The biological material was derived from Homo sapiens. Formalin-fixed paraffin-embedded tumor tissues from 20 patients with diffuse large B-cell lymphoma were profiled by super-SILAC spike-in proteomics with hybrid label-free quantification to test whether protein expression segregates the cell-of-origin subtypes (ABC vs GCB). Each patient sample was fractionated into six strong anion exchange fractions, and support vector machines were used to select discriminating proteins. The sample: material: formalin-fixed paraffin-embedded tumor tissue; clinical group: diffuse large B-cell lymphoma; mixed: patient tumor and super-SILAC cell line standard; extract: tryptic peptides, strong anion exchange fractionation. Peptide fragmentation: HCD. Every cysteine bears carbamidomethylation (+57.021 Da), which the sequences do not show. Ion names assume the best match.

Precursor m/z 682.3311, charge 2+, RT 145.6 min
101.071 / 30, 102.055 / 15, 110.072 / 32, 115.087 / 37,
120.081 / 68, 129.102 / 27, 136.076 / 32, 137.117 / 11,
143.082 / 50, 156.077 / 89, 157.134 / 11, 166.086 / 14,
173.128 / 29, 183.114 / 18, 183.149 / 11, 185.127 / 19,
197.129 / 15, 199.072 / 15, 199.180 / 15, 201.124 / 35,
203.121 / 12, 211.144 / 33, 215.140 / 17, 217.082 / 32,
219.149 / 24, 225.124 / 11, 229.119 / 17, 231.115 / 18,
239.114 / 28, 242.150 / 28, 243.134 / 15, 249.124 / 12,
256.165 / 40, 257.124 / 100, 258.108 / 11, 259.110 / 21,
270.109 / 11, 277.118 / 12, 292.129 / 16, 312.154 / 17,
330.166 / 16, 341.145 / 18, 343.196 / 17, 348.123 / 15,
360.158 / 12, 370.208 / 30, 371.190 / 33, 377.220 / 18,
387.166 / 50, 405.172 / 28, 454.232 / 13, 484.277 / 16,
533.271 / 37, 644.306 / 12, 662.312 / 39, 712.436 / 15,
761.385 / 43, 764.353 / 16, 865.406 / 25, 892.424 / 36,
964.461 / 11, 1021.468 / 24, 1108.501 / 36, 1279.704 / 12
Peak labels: 156.077 = y1 +H, 257.124 = y2 +T, 370.208 = y3 +I, 533.271 = y4 +Y, 662.312 = y5 +E, 761.385 = y6 +V, 892.424 = y7 +M, 1021.468 = y8 +E, 1108.501 = y9 +S, 143.082 = b2 +AA, 256.165 = b3 +L, 343.196 = b4 +S, 239.114 = y2-H2O, 644.306 = y5-H2O, 454.232 = b5-H2O, 115.087 = a2, 157.134 = internal AL-CO, 173.128 = internal LS-CO, 183.114 = internal LS-H2O, 185.127 = internal AL, 197.129 = internal IT-H2O, 199.072 = internal SE-H2O, 201.124 = internal LS, 203.121 = internal MV-CO, 215.140 = internal IT, 217.082 = internal SE, 229.119 = internal VE, 231.115 = internal MV, 312.154 = internal LSE-H2O, 330.166 = internal LSE, 348.123 = internal SEM, 360.158 = internal EMV, 102.055 = Imm-E, 110.072 = Imm-H, 136.076 = Imm-Y
Top candidate: AALSEMVEYITH
Estimated confidence: 99%
Calculated monoisotopic mass: 1362.6490 Da
Backbone bonds with an ion: 10 of 11
Species: Homo sapiens
Precursor neutral mass: 1362.648 Da
Order taken from the database: none